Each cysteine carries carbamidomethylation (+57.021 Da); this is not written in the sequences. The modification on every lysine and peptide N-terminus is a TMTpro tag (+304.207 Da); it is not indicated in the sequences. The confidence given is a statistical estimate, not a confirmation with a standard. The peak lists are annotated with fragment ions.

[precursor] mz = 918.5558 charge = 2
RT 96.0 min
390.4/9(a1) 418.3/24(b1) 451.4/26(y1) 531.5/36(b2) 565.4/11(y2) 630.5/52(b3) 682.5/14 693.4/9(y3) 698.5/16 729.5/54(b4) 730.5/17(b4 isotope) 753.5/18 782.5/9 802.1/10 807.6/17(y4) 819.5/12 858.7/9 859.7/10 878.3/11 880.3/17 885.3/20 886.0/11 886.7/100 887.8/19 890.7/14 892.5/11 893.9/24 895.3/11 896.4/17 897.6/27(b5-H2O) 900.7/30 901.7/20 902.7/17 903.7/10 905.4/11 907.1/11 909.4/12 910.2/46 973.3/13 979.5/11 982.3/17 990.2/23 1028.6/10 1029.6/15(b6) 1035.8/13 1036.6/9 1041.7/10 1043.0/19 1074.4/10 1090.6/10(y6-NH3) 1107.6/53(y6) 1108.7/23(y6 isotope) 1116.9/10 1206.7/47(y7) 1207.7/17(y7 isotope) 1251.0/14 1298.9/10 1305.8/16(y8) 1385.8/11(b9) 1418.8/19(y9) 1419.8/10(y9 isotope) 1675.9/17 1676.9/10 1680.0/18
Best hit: LLVVWNNQNK
Conf.: 99%
Error: +3.0 ppm
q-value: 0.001
Taxon: Rattus norvegicus
Observed mass: 1835.097 Da

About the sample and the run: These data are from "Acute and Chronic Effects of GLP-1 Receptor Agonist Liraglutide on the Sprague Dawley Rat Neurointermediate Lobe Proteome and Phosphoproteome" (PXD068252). Biological source: Rattus norvegicus. Sample conditions: material: neurointermediate lobe of pituitary; strain: Sprague Dawley; fraction: 12. Protease: trypsin. These are CID spectra acquired on Orbitrap Fusion Lumos. Fragments were measured at unit resolution, so match them within 0.5 m/z.